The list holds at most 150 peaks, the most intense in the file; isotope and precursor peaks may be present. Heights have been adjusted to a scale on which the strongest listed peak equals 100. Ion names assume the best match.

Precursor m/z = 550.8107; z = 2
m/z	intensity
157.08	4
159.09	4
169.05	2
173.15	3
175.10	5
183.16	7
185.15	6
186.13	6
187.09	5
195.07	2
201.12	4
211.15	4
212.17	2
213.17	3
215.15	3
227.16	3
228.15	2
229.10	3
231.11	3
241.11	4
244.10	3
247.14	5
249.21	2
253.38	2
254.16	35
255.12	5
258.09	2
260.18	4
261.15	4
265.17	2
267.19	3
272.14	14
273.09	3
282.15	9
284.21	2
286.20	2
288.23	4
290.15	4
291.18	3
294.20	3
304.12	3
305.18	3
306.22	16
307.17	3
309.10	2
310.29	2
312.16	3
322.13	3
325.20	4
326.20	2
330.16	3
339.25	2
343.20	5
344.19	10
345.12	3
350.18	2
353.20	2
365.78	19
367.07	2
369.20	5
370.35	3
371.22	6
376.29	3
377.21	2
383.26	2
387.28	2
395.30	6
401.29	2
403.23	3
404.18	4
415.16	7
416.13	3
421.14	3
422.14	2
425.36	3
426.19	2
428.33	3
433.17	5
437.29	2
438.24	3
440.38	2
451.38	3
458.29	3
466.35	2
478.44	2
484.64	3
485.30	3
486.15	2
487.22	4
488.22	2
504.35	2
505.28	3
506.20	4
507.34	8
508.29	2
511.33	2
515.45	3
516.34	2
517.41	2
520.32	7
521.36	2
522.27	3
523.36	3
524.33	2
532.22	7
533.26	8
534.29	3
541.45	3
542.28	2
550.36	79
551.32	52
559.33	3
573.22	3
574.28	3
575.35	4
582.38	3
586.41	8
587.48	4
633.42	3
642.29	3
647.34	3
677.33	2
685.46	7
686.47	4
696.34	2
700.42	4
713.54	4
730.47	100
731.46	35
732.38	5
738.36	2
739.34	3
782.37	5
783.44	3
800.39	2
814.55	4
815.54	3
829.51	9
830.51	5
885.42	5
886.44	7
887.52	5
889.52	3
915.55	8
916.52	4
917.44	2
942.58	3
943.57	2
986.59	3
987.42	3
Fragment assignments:
mz,ion
730.47,y6
731.46,y6 M+1
254.16,b3-H2O
365.78,y6^2+
306.22,y2
272.14,b3
829.51,y7
520.32,y4
830.51,y7 M+1
175.10,y1
159.09,b2
421.14,y3
633.42,y5
942.58,y8
521.36,y4 M+1
Proposed sequence: GTIVPIVDMR
Certainty: secure, 99%
Alternative assignments: -
Chemical formula: C48H85N13O14S
Theoretical neutral mass: 1099.6060 Da
Mass error: +0.8 ppm
Explained intensity: 30%
Bonds covered: 8 of 9
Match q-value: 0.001
Neutral mass: 1099.607 Da
Residues whose order the peaks leave open: G1-T2

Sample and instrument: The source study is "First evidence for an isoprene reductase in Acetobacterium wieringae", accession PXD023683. Sample conditions: organism: enrichment culture (Acetobacterium wieringae and Comamonas sp.); material: cells; medium: H2/bicarbonate minimal medium; treatment: no isoprene; time: 10 days. enzyme=trypsin. How were the spectra acquired? On Orbitrap Fusion Lumos, using HCD. The fragment scans are low resolution (about ±0.5 m/z).